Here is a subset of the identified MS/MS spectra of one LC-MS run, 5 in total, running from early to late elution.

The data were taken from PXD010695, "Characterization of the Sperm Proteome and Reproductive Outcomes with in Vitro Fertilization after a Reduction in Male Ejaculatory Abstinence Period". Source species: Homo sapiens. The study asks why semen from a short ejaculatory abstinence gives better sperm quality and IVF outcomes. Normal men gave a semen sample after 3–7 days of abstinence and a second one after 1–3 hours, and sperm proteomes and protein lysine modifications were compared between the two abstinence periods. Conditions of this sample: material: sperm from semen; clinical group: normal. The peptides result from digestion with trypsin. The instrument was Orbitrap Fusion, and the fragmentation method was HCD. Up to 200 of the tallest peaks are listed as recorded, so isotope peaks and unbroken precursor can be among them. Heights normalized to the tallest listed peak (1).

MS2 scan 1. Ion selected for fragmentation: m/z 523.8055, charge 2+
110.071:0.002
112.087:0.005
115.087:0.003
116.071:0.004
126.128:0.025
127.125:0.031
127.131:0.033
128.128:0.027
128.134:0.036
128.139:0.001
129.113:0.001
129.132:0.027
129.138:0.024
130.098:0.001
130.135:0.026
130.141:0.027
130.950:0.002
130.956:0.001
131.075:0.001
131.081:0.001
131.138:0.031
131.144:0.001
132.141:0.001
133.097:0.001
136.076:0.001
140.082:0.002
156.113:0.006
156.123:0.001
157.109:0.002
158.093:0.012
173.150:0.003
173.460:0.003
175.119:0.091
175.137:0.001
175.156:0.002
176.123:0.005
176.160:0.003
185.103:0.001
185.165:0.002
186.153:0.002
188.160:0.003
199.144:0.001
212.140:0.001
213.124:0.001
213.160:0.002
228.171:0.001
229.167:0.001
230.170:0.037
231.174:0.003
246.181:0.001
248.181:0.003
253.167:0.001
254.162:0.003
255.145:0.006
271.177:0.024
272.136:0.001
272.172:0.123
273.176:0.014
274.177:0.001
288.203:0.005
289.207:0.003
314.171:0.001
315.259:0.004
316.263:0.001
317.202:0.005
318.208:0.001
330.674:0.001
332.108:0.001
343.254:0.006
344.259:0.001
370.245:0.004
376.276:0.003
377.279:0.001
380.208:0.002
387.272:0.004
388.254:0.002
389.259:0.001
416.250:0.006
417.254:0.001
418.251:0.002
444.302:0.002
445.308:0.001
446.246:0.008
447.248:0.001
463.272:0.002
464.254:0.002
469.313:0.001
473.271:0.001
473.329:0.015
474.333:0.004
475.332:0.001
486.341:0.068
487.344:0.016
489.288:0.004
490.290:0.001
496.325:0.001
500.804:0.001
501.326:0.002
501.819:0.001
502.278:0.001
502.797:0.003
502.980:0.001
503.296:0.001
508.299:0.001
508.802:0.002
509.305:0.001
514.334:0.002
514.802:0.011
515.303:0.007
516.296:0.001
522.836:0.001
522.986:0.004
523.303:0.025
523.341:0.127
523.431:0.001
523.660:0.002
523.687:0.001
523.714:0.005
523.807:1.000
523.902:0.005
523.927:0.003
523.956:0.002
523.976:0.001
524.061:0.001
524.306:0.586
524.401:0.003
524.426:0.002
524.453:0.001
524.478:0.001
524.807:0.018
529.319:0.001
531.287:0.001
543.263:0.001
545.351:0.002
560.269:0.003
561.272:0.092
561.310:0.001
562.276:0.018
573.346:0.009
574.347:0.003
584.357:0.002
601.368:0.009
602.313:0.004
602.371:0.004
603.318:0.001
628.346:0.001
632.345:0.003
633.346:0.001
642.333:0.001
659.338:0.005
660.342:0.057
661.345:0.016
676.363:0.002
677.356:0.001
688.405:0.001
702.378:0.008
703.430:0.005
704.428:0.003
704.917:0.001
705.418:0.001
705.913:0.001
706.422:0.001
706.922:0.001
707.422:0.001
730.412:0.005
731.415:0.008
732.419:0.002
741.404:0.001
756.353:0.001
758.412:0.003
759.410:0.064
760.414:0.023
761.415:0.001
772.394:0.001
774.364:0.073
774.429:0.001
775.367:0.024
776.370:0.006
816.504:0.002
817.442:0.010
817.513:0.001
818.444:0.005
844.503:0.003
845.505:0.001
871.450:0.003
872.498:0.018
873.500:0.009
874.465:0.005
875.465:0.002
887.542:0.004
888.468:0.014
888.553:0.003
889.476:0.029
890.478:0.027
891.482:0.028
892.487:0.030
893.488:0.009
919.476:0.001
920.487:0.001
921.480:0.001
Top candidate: [TMT6plex]-SEDVVLR
Probability correct: 0.99
Molecular formula: C42[13C]4H80N11[15N]O15
From protein: Acrosin-binding protein (ACRBP, Q8NEB7)
Matched peaks: [(112.09, "immonium R-NH3"), (126.13, "tag reporter"), (127.13, "tag reporter"), (127.13, "tag reporter"), (128.13, "tag reporter"), (128.13, "tag reporter"), (128.14, "tag reporter"), (129.11, "immonium R"), (129.13, "tag reporter"), (129.14, "tag reporter"), (130.14, "tag reporter"), (130.14, "tag reporter"), (131.14, "tag reporter"), (131.14, "tag reporter"), (132.14, "tag reporter isotope"), (157.11, "y1-H2O"), (158.09, "y1-NH3"), (175.12, "y1"), (176.12, "y1 isotope"), (185.17, "internal VL-CO"), (199.14, "internal VV"), (213.16, "internal VL"), (230.17, "whole tag"), (231.17, "whole tag isotope"), (271.18, "y2-NH3"), (288.20, "y2"), (314.17, "internal DVV"), (317.20, "b1"), (318.21, "b1 isotope"), (370.25, "y3-NH3"), (387.27, "y3"), (418.25, "a2"), (446.25, "b2"), (447.25, "b2 isotope"), (469.31, "y4-NH3"), (486.34, "y4"), (487.34, "y4 isotope"), (514.80, "precursor-H2O^2"), (515.30, "precursor-H2O^2 isotope"), (523.81, "precursor^2"), (543.26, "b3-H2O"), (561.27, "b3"), (562.28, "b3 isotope"), (601.37, "y5"), (602.37, "y5 isotope"), (632.35, "a4"), (633.35, "a4 isotope"), (642.33, "b4-H2O"), (660.34, "b4"), (661.35, "b4 isotope"), (730.41, "y6"), (731.42, "a5"), (732.42, "a5 isotope"), (741.40, "b5-H2O"), (759.41, "b5"), (760.41, "b5 isotope"), (761.42, "b5 2nd isotope"), (844.50, "a6"), (845.51, "a6 isotope"), (872.50, "b6"), (873.50, "b6 isotope")]

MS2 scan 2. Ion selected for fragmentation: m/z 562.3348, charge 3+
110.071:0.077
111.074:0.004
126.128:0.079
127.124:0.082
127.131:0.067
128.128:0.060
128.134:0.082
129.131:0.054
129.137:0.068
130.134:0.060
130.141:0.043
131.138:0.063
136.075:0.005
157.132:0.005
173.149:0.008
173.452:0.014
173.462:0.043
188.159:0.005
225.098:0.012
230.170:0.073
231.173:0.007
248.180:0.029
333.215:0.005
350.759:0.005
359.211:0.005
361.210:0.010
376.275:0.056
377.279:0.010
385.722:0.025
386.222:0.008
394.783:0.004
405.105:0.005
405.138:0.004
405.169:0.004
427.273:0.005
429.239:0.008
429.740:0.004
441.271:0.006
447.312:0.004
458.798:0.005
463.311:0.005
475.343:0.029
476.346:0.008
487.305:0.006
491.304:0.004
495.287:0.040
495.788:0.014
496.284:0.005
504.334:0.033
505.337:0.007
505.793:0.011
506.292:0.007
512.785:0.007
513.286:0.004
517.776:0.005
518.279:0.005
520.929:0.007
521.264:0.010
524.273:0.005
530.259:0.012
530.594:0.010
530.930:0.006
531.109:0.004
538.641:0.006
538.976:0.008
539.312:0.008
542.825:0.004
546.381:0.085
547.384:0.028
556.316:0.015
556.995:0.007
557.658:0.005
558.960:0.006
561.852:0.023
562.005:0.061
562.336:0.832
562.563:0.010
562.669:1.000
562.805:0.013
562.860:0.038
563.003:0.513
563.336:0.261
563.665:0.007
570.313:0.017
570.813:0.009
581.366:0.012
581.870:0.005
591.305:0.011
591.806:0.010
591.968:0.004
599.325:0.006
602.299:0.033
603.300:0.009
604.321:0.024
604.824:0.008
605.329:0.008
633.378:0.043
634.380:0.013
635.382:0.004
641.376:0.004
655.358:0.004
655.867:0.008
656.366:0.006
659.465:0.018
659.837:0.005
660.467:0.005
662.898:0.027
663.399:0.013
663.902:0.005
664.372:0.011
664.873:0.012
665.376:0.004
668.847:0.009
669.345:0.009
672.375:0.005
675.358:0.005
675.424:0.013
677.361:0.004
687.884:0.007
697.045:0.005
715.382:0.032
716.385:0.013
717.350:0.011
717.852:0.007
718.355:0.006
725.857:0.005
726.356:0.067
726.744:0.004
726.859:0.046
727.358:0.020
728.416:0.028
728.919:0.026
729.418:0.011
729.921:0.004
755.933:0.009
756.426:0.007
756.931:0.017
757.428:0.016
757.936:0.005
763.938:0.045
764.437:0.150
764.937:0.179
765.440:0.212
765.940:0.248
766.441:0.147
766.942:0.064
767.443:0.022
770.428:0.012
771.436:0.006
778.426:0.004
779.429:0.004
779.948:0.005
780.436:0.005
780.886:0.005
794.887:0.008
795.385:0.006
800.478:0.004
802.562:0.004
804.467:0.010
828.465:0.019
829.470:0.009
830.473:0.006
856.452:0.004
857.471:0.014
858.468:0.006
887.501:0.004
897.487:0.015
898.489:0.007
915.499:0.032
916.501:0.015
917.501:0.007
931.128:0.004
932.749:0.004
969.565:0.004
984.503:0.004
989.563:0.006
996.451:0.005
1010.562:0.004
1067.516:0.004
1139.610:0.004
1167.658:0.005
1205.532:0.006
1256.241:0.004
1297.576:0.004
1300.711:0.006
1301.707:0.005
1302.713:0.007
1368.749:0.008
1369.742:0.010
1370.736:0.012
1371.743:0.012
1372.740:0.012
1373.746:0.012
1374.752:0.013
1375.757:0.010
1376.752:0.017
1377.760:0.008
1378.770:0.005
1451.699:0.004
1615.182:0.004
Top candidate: [TMT6plex]-MYK[TMT6plex]EEGLK[TMT6plex]
Probability correct: 0.90
Molecular formula: C68[13C]12H132N13[15N]3O20S
From protein: Solute carrier family 25 member 3 (SLC25A3, Q00325)
Matched peaks: [(126.13, "tag reporter"), (127.12, "tag reporter"), (127.13, "tag reporter"), (128.13, "tag reporter"), (128.13, "tag reporter"), (129.13, "tag reporter"), (129.14, "tag reporter"), (130.13, "tag reporter"), (130.14, "tag reporter"), (131.14, "tag reporter"), (136.08, "immonium Y"), (230.17, "whole tag"), (231.17, "whole tag isotope"), (333.22, "a1"), (361.21, "b1"), (376.28, "y1"), (377.28, "y1 isotope"), (441.27, "b3^2"), (505.79, "b4^2"), (506.29, "b4^2 isotope"), (524.27, "b2"), (546.38, "y3"), (547.38, "y3 isotope"), (562.34, "precursor^3"), (562.67, "precursor^3 isotope"), (563.00, "precursor^3 2nd isotope"), (563.34, "precursor^3 3rd isotope"), (570.31, "b5^2"), (570.81, "b5^2 isotope"), (581.37, "y6^2"), (581.87, "y6^2 isotope"), (662.90, "y7^2"), (663.40, "y7^2 isotope"), (663.90, "y7^2 2nd isotope"), (675.42, "y4"), (804.47, "y5"), (1139.61, "b5")]
Looks chimeric with: [TMT6plex]-EQDLLSHEQK[TMT6plex]/3 at m/z 562.31, with y2 504.33, b3 602.30, y3 633.38, b4 715.38, b5 828.47, y5 857.47, b6 915.50

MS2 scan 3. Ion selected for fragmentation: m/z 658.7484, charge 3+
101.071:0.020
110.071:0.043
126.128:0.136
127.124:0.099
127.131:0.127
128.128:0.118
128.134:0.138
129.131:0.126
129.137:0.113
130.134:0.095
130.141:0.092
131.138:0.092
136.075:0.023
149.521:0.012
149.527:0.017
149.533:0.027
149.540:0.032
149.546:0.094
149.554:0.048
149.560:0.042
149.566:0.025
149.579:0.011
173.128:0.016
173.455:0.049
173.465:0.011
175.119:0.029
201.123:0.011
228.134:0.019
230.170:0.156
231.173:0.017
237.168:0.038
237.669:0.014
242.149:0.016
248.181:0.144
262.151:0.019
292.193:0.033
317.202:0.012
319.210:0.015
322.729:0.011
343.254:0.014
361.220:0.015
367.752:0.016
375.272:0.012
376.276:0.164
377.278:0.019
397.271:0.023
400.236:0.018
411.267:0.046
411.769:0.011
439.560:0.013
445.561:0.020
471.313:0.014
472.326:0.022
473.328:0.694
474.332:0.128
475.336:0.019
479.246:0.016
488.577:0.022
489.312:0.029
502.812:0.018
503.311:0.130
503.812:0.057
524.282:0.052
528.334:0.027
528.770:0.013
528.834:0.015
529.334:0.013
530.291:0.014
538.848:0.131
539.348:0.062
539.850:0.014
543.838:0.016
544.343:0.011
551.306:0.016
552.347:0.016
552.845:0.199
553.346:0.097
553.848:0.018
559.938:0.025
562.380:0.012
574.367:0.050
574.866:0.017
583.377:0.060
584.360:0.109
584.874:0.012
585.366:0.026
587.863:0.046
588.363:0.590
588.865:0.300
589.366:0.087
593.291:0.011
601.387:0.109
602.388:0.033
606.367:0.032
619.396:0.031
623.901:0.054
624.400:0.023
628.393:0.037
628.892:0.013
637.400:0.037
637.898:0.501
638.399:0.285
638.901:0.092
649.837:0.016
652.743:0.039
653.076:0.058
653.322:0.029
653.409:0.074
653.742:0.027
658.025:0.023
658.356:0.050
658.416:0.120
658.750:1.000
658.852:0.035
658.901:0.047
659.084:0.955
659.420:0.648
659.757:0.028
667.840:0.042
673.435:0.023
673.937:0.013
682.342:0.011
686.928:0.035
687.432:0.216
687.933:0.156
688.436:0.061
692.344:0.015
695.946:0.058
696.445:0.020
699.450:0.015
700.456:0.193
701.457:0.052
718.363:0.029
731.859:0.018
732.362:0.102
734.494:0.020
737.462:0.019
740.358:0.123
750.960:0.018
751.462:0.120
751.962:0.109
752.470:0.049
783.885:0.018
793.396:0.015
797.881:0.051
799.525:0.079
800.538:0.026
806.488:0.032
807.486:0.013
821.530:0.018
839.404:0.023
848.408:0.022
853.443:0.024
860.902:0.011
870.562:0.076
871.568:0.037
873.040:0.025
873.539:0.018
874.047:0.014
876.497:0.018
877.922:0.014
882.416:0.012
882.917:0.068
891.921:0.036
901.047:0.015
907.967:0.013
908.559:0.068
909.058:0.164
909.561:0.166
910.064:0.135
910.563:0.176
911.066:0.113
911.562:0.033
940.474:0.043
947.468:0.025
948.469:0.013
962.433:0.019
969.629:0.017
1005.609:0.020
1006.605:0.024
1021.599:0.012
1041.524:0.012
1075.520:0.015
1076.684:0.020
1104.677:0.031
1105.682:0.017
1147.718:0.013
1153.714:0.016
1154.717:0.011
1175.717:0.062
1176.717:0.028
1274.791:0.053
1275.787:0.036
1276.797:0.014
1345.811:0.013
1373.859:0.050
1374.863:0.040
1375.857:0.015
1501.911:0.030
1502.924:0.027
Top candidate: [TMT6plex]-FK[TMT6plex]SPSVAVVQPK[TMT6plex]
Probability correct: 0.99
Molecular formula: C84[13C]12H159N18[15N]3O22
From protein: Electrogenic aspartate/glutamate antiporter SLC25A12, mitochondrial (SLC25A12, O75746)
Matched peaks: [(101.07, "immonium Q"), (126.13, "tag reporter"), (127.12, "tag reporter"), (127.13, "tag reporter"), (128.13, "tag reporter"), (128.13, "tag reporter"), (129.13, "tag reporter"), (129.14, "tag reporter"), (130.13, "tag reporter"), (130.14, "tag reporter"), (131.14, "tag reporter"), (228.13, "internal VQ"), (230.17, "whole tag"), (231.17, "whole tag isotope"), (237.17, "y2^2"), (237.67, "y2^2 isotope"), (367.75, "b2^2"), (376.28, "y1"), (377.28, "y1 isotope"), (411.27, "b3^2"), (411.77, "b3^2 isotope"), (473.33, "y2"), (474.33, "y2 isotope"), (475.34, "y2 2nd isotope"), (503.31, "b5^2"), (503.81, "b5^2 isotope"), (543.84, "b6-H2O^2"), (544.34, "b6-H2O^2 isotope"), (552.85, "b6^2"), (553.35, "b6^2 isotope"), (553.85, "b6^2 2nd isotope"), (583.38, "y3-H2O"), (584.36, "y3-NH3"), (585.37, "y3-NH3 isotope"), (588.36, "b7^2"), (588.87, "b7^2 isotope"), (589.37, "b7^2 2nd isotope"), (601.39, "y3"), (602.39, "y3 isotope"), (637.90, "b8^2"), (638.40, "b8^2 isotope"), (638.90, "b8^2 2nd isotope"), (652.74, "precursor-H2O^3"), (653.08, "precursor-NH3^3"), (653.41, "precursor-NH3^3 isotope"), (653.74, "precursor-NH3^3 2nd isotope"), (658.75, "precursor^3"), (659.08, "precursor^3 isotope"), (659.42, "precursor^3 2nd isotope"), (659.76, "precursor^3 3rd isotope"), (687.43, "b9^2"), (687.93, "b9^2 isotope"), (688.44, "b9^2 2nd isotope"), (700.46, "y4"), (701.46, "y4 isotope"), (734.49, "b2"), (751.46, "b10^2"), (751.96, "b10^2 isotope"), (752.47, "b10^2 2nd isotope"), (799.53, "y5"), (821.53, "b3"), (870.56, "y6"), (871.57, "y6 isotope"), (969.63, "y7"), (1005.61, "b5"), (1006.61, "b5 isotope"), (1076.68, "a6"), (1104.68, "b6"), (1105.68, "b6 isotope"), (1147.72, "a7"), (1153.71, "y9"), (1154.72, "y9 isotope"), (1175.72, "b7"), (1176.72, "b7 isotope"), (1274.79, "b8"), (1275.79, "b8 isotope"), (1276.80, "b8 2nd isotope"), (1373.86, "b9"), (1374.86, "b9 isotope"), (1375.86, "b9 2nd isotope"), (1501.91, "b10"), (1502.92, "b10 isotope")]

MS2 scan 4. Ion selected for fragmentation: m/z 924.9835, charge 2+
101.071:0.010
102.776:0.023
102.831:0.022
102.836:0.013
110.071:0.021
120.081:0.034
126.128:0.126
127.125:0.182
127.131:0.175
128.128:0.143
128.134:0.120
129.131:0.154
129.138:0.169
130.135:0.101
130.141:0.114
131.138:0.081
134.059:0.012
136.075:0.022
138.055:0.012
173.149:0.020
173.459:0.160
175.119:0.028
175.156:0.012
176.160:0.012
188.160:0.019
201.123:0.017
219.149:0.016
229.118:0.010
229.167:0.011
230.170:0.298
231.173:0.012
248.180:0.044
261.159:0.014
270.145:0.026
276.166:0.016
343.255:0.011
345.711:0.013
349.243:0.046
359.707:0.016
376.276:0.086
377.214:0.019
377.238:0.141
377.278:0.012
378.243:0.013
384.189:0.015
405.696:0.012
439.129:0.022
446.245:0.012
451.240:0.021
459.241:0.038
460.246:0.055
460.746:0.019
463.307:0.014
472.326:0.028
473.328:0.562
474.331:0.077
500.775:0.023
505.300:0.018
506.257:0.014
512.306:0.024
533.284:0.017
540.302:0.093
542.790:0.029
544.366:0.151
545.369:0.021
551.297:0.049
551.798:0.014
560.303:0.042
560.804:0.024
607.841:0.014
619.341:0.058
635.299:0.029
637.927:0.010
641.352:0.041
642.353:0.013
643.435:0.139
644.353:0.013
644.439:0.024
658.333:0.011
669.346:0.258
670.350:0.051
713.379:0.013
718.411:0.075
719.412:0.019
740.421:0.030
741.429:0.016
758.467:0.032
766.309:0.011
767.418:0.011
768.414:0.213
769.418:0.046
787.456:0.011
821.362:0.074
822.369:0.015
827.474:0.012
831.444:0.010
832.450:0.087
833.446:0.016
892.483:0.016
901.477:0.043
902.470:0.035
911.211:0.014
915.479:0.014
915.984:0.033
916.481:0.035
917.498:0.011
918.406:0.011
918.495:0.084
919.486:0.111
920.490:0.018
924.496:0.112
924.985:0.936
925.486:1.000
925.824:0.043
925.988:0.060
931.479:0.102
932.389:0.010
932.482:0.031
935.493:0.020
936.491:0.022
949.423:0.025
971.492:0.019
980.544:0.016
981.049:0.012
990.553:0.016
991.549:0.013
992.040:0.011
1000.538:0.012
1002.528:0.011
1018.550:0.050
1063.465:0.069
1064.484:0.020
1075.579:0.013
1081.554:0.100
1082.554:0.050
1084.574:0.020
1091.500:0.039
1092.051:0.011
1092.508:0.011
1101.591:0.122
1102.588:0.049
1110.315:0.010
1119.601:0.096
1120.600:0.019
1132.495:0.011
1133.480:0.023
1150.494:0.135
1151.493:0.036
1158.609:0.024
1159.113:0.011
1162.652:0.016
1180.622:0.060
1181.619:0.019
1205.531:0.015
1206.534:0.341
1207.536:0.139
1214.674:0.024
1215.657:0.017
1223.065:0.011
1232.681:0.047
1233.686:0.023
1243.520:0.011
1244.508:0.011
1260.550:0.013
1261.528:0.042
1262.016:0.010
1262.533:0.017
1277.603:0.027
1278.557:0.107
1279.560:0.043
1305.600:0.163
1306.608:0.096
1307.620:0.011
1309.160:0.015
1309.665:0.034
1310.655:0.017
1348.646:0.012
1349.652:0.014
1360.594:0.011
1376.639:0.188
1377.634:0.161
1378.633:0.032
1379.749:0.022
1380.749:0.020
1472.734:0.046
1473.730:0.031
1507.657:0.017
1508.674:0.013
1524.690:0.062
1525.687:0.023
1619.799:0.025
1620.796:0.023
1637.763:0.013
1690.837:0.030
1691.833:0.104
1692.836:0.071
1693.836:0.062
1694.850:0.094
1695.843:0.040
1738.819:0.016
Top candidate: [TMT6plex]-FYEVYC[Carbamidomethyl]DVAPK[TMT6plex]
Probability correct: 0.99
Molecular formula: C81[13C]8H131N15[15N]2O23S
From protein: Dynein axonemal heavy chain 17 (DNAH17, Q9UFH2)
Matched peaks: [(120.08, "immonium F"), (126.13, "tag reporter"), (127.13, "tag reporter"), (127.13, "tag reporter"), (128.13, "tag reporter"), (128.13, "tag reporter"), (129.13, "tag reporter"), (129.14, "tag reporter"), (130.14, "tag reporter"), (130.14, "tag reporter"), (131.14, "tag reporter"), (136.08, "immonium Y"), (201.12, "internal EV-CO"), (229.12, "internal EV"), (230.17, "whole tag"), (231.17, "whole tag isotope"), (349.24, "a1"), (376.28, "y1"), (377.24, "b1"), (377.28, "y1 isotope"), (378.24, "b1 isotope"), (439.13, "internal YC[Carbamidomethyl]D"), (451.24, "y6-NH3^2"), (473.33, "y2"), (474.33, "y2 isotope"), (512.31, "a2"), (540.30, "b2"), (544.37, "y3"), (545.37, "y3 isotope"), (641.35, "a3"), (642.35, "a3 isotope"), (643.44, "y4"), (644.44, "y4 isotope"), (669.35, "b3"), (670.35, "b3 isotope"), (740.42, "a4"), (741.43, "a4 isotope"), (758.47, "y5"), (768.41, "b4"), (769.42, "b4 isotope"), (915.98, "precursor-H2O^2"), (916.48, "precursor-H2O^2 isotope"), (918.50, "y6"), (924.99, "precursor^2"), (925.49, "precursor^2 isotope"), (925.99, "precursor^2 2nd isotope"), (931.48, "b5"), (932.48, "b5 isotope"), (1081.55, "y7"), (1082.55, "y7 isotope"), (1091.50, "b6"), (1092.51, "b6 isotope"), (1180.62, "y8"), (1181.62, "y8 isotope"), (1206.53, "b7"), (1207.54, "b7 isotope"), (1277.60, "a8"), (1305.60, "b8"), (1306.61, "b8 isotope"), (1307.62, "b8 2nd isotope"), (1309.67, "y9"), (1348.65, "a9"), (1349.65, "a9 isotope"), (1376.64, "b9"), (1377.63, "b9 isotope"), (1378.63, "b9 2nd isotope"), (1472.73, "y10"), (1473.73, "y10 isotope")]

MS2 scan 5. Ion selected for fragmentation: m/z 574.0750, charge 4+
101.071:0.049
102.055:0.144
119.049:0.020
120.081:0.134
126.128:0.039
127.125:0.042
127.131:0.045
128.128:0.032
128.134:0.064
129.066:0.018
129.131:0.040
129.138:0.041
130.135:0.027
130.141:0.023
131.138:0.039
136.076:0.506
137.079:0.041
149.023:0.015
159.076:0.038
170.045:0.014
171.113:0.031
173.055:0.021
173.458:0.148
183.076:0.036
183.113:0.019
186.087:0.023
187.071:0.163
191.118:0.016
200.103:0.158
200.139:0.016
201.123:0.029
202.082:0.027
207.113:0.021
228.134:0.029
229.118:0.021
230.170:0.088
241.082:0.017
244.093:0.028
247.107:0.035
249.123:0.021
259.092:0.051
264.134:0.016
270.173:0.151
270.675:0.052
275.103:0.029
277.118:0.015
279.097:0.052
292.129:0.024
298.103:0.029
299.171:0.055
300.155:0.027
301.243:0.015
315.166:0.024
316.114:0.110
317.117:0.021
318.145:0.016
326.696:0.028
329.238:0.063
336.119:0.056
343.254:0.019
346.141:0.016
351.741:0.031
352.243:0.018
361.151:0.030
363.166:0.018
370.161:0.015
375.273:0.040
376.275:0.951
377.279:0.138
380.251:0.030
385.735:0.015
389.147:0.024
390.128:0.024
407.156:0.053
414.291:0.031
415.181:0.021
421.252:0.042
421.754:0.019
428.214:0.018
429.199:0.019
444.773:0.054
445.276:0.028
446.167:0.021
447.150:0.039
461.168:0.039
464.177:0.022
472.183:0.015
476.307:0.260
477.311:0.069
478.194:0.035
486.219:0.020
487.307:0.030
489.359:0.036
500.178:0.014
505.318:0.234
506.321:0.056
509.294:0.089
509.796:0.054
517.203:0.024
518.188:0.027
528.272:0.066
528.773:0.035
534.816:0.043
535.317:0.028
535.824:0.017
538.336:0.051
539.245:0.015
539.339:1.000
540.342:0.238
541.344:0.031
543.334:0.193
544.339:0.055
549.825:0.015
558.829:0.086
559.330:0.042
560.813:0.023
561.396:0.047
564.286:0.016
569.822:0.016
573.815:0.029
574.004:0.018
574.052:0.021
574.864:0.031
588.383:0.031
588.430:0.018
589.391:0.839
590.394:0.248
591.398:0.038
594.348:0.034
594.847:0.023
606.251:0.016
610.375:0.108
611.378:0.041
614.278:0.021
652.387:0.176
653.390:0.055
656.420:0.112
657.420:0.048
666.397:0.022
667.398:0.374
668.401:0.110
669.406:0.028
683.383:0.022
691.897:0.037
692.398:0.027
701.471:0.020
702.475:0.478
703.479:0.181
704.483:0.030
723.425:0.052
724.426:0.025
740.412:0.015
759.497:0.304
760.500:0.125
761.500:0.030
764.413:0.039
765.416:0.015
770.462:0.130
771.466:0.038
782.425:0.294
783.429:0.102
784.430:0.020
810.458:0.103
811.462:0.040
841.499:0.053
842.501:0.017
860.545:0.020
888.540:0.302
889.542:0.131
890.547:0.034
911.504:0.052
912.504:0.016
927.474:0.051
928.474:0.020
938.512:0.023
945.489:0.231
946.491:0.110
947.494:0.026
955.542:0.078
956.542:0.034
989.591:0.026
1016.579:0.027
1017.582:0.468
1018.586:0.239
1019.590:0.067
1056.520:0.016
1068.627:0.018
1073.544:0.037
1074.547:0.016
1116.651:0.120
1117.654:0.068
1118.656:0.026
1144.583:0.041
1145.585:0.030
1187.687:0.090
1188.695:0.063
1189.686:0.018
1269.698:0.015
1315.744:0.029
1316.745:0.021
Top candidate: [TMT6plex]-IAELNANLSNLTSAFEK[TMT6plex]
Probability correct: 0.99
Molecular formula: C96[13C]8H171N23[15N]2O32
From protein: Dynein axonemal heavy chain 17 (DNAH17, Q9UFH2)
Matched peaks: [(102.06, "immonium E"), (120.08, "immonium F"), (126.13, "tag reporter"), (127.13, "tag reporter"), (127.13, "tag reporter"), (128.13, "tag reporter"), (128.13, "tag reporter"), (129.13, "tag reporter"), (129.14, "tag reporter"), (130.14, "tag reporter"), (130.14, "tag reporter"), (131.14, "tag reporter"), (230.17, "whole tag"), (299.17, "internal LNA"), (315.17, "internal NLS"), (326.70, "y3^2"), (343.25, "b1"), (376.28, "y1"), (377.28, "y1 isotope"), (414.29, "b2"), (428.21, "internal AELN"), (487.31, "y2-H2O"), (505.32, "y2"), (506.32, "y2 isotope"), (543.33, "b3"), (544.34, "b3 isotope"), (560.81, "y8-H2O^2"), (569.82, "y8^2"), (652.39, "y3"), (653.39, "y3 isotope"), (656.42, "b4"), (657.42, "b4 isotope"), (723.43, "y4"), (724.43, "y4 isotope"), (770.46, "b5"), (771.47, "b5 isotope"), (810.46, "y5"), (811.46, "y5 isotope"), (841.50, "b6"), (842.50, "b6 isotope"), (911.50, "y6"), (912.50, "y6 isotope"), (938.51, "b7-NH3"), (955.54, "b7"), (956.54, "b7 isotope"), (1068.63, "b8"), (1269.70, "b10")]